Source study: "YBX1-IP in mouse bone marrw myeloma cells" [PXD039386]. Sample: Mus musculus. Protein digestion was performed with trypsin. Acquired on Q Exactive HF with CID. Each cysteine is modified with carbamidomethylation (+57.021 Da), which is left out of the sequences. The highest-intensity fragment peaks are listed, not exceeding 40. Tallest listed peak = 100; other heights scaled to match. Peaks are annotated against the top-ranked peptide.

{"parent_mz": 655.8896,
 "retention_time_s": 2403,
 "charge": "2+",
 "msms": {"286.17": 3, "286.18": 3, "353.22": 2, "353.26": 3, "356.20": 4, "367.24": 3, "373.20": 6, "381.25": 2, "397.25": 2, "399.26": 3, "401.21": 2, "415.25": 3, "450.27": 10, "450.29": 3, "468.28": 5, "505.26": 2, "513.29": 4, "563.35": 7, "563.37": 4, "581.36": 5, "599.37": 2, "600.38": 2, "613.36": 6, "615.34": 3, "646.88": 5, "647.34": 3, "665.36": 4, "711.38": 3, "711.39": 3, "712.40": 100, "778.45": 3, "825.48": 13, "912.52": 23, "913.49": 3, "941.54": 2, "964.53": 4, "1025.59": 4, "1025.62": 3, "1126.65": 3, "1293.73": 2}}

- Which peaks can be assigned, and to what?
  y6 at 712.40, y8 at 912.52, y7 at 825.48, b5-H2O at 468.28, precursor-H2O++ at 646.88, b6-H2O at 581.36, y9 at 1025.59, y5 at 615.34, b4 at 399.26, b3 at 286.18, y10 at 1126.65, y3 at 401.21, b4-H2O at 381.25, b6 at 599.37

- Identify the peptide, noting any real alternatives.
  LATLSIPITPER
Confidence: firm
Other contenders: none

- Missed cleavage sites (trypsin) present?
  No missed sites.

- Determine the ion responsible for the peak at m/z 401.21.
  m/z 401.21: y3, the last 3 residues (PER), charge 1+.

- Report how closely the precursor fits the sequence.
  Error +3.1 ppm vs. calculated m/z 655.8876.

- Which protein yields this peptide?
  Eukaryotic translation initiation factor 3 subunit A (Eif3a, P23116), residues 324 to 335.